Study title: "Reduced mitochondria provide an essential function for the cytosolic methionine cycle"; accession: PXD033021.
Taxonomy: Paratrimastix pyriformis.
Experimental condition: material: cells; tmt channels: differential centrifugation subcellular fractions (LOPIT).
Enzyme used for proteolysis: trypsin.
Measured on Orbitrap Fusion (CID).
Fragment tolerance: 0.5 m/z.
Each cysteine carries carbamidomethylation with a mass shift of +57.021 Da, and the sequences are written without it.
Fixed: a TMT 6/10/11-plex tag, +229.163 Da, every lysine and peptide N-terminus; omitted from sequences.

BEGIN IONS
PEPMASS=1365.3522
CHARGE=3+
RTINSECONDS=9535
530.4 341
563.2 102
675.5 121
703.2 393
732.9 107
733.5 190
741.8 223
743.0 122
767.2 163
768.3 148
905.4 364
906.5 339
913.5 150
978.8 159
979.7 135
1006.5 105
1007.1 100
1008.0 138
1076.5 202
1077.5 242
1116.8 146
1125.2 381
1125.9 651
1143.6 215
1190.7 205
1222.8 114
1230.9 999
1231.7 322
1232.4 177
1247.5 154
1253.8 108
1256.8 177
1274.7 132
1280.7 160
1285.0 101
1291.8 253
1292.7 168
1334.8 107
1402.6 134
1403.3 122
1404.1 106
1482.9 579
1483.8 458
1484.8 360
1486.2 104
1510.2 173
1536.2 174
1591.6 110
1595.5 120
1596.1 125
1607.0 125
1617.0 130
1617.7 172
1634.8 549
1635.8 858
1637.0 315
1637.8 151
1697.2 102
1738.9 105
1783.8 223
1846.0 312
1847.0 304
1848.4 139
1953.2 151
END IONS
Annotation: 530.4 is y4; 675.5 is a4; 703.2 is b4; 905.4 is y7; 913.5 is b6; 1006.5 is y8; 1007.1 is y26(3+); 1076.5 is b7 or y18(2+); 1077.5 is b17(2+); 1125.2 is y19(2+); 1143.6 is y9; 1190.7 is b8; 1230.9 is y21(2+); 1256.8 is y10; 1274.7 is b9-NH3; 1291.8 is b9; 1292.7 is b9 M+1; 1402.6 is y24(2+); 1482.9 is y12; 1483.8 is y12 M+1; 1510.2 is y26(2+); 1591.6 is y27(2+); 1595.5 is b26(2+); 1617.0 is b12-H2O; 1634.8 is b12; 1783.8 is y14; 1846.0 is b14; 1847.0 is b14 M+1
Peptide: QDETPIYNTPFVPNPPIASWDPEIHTPYDLIER
ID confidence: high
Mods: only the fixed ones
Chemical formula: C186[13C]4H278N43[15N]O57
Calculated monoisotopic mass: 4093.0312 Da
Share of listed intensity explained: 52%
Bond coverage: 15 of 32
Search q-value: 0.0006
Source protein: Long chain acyl-CoA synthetase 7 (PAPYR_4193, A0ABQ8UP42)
Residues: 250-282
Organism: Paratrimastix pyriformis
Neutral mass: 4093.035 Da